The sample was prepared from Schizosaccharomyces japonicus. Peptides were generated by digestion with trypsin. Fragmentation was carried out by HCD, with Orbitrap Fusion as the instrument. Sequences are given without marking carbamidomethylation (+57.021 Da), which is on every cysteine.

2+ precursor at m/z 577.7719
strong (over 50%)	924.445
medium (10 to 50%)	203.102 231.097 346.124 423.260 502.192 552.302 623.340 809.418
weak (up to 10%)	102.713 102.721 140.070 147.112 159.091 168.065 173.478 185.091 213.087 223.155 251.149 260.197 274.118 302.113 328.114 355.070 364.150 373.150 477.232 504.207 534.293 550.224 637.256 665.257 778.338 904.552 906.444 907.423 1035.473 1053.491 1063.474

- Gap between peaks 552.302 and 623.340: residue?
  Gap 71.038: alanine (A), residue mass 71.037.

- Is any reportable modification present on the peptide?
  No, none to report.

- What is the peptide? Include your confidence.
  TEDWAEYLK
Probability correct: 99%

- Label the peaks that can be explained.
    924.445 y(7)
  203.102 a(2)
  623.340 y(5)
  809.418 y(6)
  231.097 b(2)
  423.260 y(3)
  346.124 b(3)
  552.302 y(4)
  502.192 int EDWA
  1053.491 y(8)
  147.112 y(1)
  260.197 y(2)
  1035.473 y(8)-H2O
  302.113 int DW
  364.150 int AEY
  159.091 imm(W)
  373.150 int DWA
  328.114 b(3)-H2O
  907.423 y(7)-NH3
  274.118 int DW-CO
  534.293 y(4)-H2O
  477.232 int AEYL
  213.087 b(2)-H2O

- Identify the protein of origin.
  5-methyltetrahydropteroyltriglutamate--homocysteine S-methyltransferase (met26, B6K226), residues 668 to 676.